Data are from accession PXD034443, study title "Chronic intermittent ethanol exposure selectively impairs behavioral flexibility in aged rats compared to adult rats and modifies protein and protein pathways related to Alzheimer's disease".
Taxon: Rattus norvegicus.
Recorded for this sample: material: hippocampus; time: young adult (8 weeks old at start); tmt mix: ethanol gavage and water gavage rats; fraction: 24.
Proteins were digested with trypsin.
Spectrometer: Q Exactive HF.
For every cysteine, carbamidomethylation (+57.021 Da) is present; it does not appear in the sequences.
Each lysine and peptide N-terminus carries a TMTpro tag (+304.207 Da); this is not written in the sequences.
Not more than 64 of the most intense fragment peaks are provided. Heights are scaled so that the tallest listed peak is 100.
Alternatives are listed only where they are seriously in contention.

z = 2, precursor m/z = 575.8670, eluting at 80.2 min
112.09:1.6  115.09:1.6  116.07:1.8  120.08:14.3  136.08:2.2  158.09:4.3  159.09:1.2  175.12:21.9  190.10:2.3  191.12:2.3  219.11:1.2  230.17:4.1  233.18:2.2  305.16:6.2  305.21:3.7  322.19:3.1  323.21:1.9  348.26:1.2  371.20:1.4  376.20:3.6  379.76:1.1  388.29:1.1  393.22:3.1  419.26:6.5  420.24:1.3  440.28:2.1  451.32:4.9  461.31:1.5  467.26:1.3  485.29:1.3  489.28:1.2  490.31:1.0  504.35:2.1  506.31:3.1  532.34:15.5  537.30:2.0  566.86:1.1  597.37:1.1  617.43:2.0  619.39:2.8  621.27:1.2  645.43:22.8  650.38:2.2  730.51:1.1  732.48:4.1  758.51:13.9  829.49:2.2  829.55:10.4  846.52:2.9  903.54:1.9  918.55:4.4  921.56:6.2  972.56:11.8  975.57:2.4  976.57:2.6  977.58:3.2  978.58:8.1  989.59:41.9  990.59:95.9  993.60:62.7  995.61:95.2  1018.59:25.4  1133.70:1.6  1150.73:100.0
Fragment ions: y1 +R = 175.12 | y2 +F = 322.19 | y3 +A = 393.22 | y4 +L = 506.31 | y5 +L = 619.39 | y6 +L = 732.48 | b1 +N = 419.26 | b2 +L = 532.34 | b3 +L = 645.43 | b4 +L = 758.51 | b5 +A = 829.55 | y1-NH3 = 158.09 | y2-NH3 = 305.16 | y3-NH3 = 376.20 | y4-NH3 = 489.28 | a2 = 504.35 | a3 = 617.43 | a4 = 730.51 | precursor-H2O(2+) = 566.86 | precursor = 1150.73 | Imm-R-NH3 = 112.09 | Imm-F = 120.08 | intact tag = 305.21
Candidate peptides:
- NLLLAFR: almost certain, 99%
Modifications: only the fixed ones
Chemical formula: C48[13C]7H92N12[15N]2O12
Calculated mass: 1149.7195 Da
Error: -0.0 ppm
Share of listed intensity explained: 38%
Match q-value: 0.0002
Measured neutral mass: 1149.719 Da
Residues the ladder does not order: none